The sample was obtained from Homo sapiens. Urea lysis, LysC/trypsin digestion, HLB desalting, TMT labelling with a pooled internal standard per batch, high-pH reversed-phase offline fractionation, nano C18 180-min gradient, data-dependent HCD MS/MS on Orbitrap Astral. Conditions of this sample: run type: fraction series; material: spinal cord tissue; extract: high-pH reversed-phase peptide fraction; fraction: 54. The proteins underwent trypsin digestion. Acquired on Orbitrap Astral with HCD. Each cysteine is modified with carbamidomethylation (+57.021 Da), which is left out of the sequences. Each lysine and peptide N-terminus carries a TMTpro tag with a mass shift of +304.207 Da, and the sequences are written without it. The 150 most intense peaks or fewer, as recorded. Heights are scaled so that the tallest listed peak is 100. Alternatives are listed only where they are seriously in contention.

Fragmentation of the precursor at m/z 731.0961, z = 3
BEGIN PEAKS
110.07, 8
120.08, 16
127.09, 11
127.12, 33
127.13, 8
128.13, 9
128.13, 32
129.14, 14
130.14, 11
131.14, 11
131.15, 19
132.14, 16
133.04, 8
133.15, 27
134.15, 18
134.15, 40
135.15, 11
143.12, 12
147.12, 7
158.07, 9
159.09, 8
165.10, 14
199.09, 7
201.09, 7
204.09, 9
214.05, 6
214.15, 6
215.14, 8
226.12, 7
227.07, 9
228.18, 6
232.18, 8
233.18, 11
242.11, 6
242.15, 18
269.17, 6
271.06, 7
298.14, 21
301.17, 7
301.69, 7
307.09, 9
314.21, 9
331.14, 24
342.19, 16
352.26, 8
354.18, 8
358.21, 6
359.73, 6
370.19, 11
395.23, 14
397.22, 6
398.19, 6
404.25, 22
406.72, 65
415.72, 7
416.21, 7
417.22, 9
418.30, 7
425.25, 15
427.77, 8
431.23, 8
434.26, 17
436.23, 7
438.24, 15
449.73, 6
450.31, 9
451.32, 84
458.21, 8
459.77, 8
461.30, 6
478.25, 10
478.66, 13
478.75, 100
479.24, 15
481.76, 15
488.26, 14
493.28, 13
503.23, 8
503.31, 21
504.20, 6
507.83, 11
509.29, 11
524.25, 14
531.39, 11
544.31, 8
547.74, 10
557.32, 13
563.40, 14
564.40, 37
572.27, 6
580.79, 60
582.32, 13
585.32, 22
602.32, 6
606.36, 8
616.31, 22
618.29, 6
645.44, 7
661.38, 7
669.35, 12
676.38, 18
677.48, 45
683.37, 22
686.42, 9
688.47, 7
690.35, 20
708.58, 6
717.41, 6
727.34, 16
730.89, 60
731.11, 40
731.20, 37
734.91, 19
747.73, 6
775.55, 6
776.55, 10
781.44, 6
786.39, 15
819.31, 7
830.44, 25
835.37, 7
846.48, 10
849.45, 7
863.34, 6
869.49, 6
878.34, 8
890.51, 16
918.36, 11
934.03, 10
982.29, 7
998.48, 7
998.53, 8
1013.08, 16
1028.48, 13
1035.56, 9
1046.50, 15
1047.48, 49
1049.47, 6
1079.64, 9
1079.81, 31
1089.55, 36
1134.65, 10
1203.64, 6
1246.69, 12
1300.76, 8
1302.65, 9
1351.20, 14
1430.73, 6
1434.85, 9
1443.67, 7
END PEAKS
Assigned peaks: 451.32 [y1 +K]; 564.40 [y2 +L]; 677.48 [y3 +I]; 776.55 [y4 +V]; 582.32 [b3 +GGY]; 683.37 [b4 +T]; 830.44 [b5 +F]; 1047.48 [b7 +CG]; 1302.65 [b10 +LAA]; 120.08 [imm. F]; 133.04 [imm. C(cam)]; 127.12 [reporter ion]; 127.13 [reporter ion]; 128.13 [reporter ion]; 128.13 [reporter ion]; 129.14 [reporter ion]; 130.14 [reporter ion]; 131.14 [reporter ion]; 131.15 [reporter ion]; 132.14 [reporter ion]; 133.15 [reporter ion]; 134.15 [reporter ion]; 134.15 [reporter ion]; 135.15 [reporter ion]
Best match: GGYTFCGLAALVILK - secure, 99%
Mods: only the fixed ones
Molecular formula: C90[13C]14H169N19[15N]4O25S
Calculated monoisotopic mass: 2190.2732 Da
Explained intensity: 26%
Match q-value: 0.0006
Source protein: Protein farnesyltransferase subunit beta (FNTB, P49356)
Precursor neutral mass: 2190.266 Da
Cleavage: one end was not made by the enzyme
Order not fixed by the main ion series: G1-Y3, C6-G7, L8-A10